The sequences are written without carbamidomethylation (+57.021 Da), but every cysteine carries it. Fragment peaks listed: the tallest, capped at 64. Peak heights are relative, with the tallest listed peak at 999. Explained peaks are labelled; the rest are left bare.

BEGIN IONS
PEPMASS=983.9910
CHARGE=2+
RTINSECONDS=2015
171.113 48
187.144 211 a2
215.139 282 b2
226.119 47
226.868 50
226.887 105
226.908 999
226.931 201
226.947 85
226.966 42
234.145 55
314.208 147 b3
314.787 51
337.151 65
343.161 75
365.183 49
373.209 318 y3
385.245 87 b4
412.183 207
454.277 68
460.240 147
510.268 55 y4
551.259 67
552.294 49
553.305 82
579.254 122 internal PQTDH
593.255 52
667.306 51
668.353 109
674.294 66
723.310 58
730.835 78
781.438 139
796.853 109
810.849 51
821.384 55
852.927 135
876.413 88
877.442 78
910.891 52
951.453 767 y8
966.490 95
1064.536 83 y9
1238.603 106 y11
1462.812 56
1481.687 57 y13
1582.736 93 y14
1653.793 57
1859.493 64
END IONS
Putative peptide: TIVATDQSSIPQTDHPEK (confidence 99%)
Modified residues: none | Elemental formula: C83H135N23O32 | Calculated monoisotopic mass: 1965.9643 Da | Source protein: Anion exchange protein (Q8I8G6) | Precursor neutral mass: 1965.967 Da | Residues whose order the peaks leave open: T1-I2, D6-Q7, P11-D14, P16-K18

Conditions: Derived from Doryteuthis pealeii. The proteins had been digested by trypsin. Instrument: Orbitrap Exploris 480 (fragmentation by HCD).